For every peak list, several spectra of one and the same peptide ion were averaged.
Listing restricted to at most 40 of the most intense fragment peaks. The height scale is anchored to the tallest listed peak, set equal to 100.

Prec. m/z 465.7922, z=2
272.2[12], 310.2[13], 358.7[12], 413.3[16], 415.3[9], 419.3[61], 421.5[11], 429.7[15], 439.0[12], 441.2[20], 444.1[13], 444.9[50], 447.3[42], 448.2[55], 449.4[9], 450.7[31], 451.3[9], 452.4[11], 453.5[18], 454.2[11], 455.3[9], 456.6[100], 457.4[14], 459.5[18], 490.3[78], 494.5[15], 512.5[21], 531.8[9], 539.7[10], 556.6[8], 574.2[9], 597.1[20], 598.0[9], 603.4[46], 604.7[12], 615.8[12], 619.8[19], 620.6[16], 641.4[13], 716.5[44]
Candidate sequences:
  LTILAFPR 99%
Formula: C45H75N11O10 | Explained intensity: 43% | Bonds covered: 5 of 7 | Taxon: Schizosaccharomyces pombe
Peaks accounted for:
272.2,y2
419.3,y3
490.3,y4
603.4,y5
716.5,y6
512.5,b5
310.2,b3-H2O
641.4,b6-H2O
456.6,parent-H2O^2

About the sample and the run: The sample material stems from Schizosaccharomyces pombe. Ions fragmented via CID. Expect fragment mass errors of up to 0.5 m/z.